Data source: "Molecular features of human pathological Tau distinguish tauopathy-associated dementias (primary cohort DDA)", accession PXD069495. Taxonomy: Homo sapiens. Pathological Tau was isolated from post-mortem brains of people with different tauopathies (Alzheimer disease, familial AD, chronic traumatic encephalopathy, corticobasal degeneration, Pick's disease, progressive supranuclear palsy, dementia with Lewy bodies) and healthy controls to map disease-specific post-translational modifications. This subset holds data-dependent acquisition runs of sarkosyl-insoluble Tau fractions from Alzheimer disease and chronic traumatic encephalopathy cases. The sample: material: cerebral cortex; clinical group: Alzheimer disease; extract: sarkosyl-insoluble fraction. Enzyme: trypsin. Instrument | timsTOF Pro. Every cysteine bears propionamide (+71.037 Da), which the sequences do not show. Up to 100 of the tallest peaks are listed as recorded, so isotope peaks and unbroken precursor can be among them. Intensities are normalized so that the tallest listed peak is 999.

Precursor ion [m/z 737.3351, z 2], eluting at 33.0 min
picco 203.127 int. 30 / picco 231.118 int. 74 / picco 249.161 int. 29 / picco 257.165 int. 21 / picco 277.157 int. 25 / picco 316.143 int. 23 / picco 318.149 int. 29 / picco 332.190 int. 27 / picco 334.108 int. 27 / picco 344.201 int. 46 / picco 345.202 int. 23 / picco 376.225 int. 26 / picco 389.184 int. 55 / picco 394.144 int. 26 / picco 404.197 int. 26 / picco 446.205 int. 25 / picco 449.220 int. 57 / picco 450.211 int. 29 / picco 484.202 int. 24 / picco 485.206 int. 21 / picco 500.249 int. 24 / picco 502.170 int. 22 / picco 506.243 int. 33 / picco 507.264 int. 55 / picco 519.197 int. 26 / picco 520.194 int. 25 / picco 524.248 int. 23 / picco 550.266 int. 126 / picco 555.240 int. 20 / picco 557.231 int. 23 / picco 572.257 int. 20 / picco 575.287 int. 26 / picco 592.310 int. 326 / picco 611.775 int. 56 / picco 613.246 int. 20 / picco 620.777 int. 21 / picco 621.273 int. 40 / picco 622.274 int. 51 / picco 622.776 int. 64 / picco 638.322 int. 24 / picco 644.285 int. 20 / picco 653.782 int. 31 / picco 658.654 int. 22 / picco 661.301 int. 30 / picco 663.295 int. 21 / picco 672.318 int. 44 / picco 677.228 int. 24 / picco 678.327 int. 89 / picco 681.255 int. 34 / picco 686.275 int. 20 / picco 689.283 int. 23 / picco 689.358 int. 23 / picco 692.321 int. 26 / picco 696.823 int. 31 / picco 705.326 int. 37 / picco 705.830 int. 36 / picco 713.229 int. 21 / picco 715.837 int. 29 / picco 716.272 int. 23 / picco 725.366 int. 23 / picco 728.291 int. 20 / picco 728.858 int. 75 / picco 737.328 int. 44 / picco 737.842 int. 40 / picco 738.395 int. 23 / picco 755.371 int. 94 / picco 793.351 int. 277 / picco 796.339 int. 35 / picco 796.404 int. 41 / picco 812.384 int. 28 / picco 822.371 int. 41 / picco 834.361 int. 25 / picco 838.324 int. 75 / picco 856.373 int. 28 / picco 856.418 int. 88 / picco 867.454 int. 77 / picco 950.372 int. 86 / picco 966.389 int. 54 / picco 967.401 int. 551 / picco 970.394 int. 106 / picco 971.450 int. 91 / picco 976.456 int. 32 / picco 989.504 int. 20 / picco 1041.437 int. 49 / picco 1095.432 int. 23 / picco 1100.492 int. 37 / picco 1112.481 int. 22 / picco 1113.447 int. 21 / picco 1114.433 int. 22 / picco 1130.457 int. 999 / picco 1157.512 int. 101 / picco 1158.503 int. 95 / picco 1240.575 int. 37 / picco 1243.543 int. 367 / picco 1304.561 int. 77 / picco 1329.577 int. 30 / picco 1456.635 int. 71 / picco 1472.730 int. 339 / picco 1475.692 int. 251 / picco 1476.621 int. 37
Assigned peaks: 1130.457 y8, 967.401 y7, 1243.543 y9, 793.351 y6, 550.266 y4, 678.327 y5, 950.372 y7-NH3, 231.118 b2, 622.776 y9^2 iso1, 449.220 y3, 507.264 b4, 622.274 y9^2, 344.201 b3, 737.328 parent^2, 796.339 b6, 661.301 y5-NH3, 249.161 int. IY-CO, 376.225 int. VIY, 277.157 int. IY, 484.202 y7^2, 345.202 b3 iso1, 1113.447 y8-NH3, 663.295 b5-H2O
Peptide: MVIYCDQTCQK
Estimated probability: 0.99
Mods: only the fixed ones
Molecular formula: C61H100N16O20S3
Backbone bonds with an ion: 7 of 10
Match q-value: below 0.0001
Source protein: Ankyrin repeat and MYND domain-containing protein 2 (ANKMY2, Q8IV38)
Protein positions: 337-347
Organism: Homo sapiens
Measured neutral mass: 1472.656 Da
Order not fixed by the main ion series: M1-V2, C9-K11